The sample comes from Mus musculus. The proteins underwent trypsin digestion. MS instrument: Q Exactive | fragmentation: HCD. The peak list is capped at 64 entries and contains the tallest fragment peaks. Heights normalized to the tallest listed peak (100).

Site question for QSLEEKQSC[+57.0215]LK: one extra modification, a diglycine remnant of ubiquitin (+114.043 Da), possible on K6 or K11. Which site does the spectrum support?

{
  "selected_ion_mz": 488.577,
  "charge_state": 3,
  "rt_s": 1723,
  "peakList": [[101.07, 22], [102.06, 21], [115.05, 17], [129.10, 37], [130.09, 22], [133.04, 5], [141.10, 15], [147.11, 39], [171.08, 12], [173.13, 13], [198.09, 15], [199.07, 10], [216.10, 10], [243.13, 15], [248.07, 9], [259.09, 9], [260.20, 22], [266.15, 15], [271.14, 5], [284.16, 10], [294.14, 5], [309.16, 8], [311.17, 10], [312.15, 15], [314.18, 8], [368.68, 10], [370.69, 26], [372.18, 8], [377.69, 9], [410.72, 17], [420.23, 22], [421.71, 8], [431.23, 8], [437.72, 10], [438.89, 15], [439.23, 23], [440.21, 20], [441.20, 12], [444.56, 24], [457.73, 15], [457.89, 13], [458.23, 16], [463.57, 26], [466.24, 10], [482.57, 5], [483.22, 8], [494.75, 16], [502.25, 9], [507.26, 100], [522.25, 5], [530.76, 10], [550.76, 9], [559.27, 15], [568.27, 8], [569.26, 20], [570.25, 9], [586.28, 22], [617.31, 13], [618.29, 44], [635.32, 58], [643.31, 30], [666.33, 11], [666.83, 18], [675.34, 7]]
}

site: K6 | peptide: QSLEEK[+114.0429]QSC[+57.0215]LK. Looking at y1+ at 147.11, y4+ at 507.26 and y5+ at 635.32, the match is with K6, not with K11.

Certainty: confident, 99%
Matched peaks: 101.07: a1+ | 102.06: immonium E | 129.10: y1-H2O+ | 130.09: y1-NH3+ | 133.04: immonium C(cam) | 147.11: y1+ | 198.09: b2-H2O+ | 199.07: b2-NH3+ | 216.10: b2+ | 243.13: internal LE | 248.07: internal SC[+57.0215] | 259.09: internal EE | 260.20: y2+ | 309.16: y5-H2O++ | 311.17: b3-H2O+ | 312.15: b3-NH3+ | 420.23: y3+ | 439.23: y6++ | 440.21: b4-H2O+ | 441.20: b4-NH3+ | 458.23: b4+ | 482.57: precursor-H2O+++ | 494.75: y7-H2O++ | 507.26: y4+ | 559.27: y8-H2O++ | 568.27: y8++ | 569.26: b5-H2O+ | 617.31: y5-H2O+ | 618.29: y5-NH3+ | 635.32: y5+